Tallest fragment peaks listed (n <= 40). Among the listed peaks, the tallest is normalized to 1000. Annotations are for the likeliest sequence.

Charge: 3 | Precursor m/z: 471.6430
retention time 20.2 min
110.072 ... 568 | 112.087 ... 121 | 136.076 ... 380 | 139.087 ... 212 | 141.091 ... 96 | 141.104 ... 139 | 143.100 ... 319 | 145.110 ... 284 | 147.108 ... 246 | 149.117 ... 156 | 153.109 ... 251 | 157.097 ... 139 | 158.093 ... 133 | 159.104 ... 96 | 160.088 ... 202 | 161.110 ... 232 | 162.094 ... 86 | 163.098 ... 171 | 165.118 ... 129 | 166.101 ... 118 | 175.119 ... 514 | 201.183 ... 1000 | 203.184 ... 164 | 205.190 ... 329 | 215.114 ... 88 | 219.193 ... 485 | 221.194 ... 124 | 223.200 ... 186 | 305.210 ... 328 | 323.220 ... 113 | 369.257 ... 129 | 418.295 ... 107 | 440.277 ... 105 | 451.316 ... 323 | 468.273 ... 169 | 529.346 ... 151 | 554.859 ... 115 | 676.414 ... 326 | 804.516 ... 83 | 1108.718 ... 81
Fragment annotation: y1 +R 175.119, y5 529.346, y6 +F 676.414, b1^2+ +(+304.21)-K(+304.21) 369.257, y1-NH3 158.093, y2-NH3 215.114, imm R-NH3 112.087
Candidates: {"(+304.21)-K(+304.21)FALLGR": "highly likely"}
Monoisotopic mass: 1411.9125 Da | Backbone bonds with an ion: 3 of 6 | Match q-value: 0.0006 | Measured neutral mass: 1411.907 Da | Residues whose order the peaks leave open: A3-G6

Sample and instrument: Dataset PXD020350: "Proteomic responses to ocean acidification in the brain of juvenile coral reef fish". The biological material was derived from Acanthochromis polyacanthus. Peptides were produced with trypsin as the protease. The mass spectrometer used for acquisition was Q Exactive HF.